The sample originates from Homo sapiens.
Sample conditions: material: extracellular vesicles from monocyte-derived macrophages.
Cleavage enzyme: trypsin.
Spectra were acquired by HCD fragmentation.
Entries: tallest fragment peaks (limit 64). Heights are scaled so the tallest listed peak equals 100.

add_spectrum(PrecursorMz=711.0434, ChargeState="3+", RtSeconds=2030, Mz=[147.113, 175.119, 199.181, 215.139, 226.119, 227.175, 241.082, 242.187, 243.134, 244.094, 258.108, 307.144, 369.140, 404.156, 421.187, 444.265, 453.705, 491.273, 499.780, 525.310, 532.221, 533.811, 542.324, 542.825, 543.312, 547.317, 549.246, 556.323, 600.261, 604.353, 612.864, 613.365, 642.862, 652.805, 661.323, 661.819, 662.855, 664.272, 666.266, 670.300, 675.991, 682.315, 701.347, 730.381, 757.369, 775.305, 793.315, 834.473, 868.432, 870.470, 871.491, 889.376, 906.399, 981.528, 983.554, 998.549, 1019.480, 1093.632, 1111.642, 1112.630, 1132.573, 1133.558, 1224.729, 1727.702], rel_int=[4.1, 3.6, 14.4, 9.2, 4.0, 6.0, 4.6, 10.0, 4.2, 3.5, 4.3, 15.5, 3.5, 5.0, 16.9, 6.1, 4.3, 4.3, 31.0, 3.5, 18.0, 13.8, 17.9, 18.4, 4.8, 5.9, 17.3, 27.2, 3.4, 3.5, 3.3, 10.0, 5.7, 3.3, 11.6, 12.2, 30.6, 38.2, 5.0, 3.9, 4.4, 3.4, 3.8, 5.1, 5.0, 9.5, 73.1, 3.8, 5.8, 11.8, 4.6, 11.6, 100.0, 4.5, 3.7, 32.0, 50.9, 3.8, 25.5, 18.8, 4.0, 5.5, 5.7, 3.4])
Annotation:
- 147.113: y_1 +K
- 307.144: y_2 +C(+57.02)
- 421.187: y_3 +N
- 549.246: y_4 +Q
- 664.272: y_5 +D
- 793.315: y_6 +E
- 906.399: y_7 +L
- 453.705: y_7^2+
- 1019.480: y_8 +I
- 1132.573: y_9 +I
- 242.187: b_2 +LK
- 998.549: b_8
- 499.780: b_8^2+
- 1111.642: b_9 +I
- 556.323: b_9^2+
- 1224.729: b_10 +I
- 612.864: b_10^2+
- 404.156: y_3-NH3
- 532.221: y_4-NH3
- 775.305: y_6-H2O
- 889.376: y_7-NH3
- 981.528: b_8-NH3
- 1093.632: b_9-H2O
- 547.317: b_9-H2O^2+
- 604.353: b_10-NH3^2+
- 199.181: internal-II-CO
- 215.139: internal-LE-CO
- 227.175: internal-II
- 243.134: internal-LE
- 244.094: internal-DQ
- 258.108: internal-EQ
- 613.365: b_10^2+ 13C
Top hit: LKKLEEEQIILEDQNC(+57.02)K as its M+1 isotope
Match confidence: probable
Elemental formula: C91H156N24O32S
Explained intensity: 71%
Backbone bonds with an ion: 10 of 16
Neutral mass: 2130.108 Da (M+1 peak)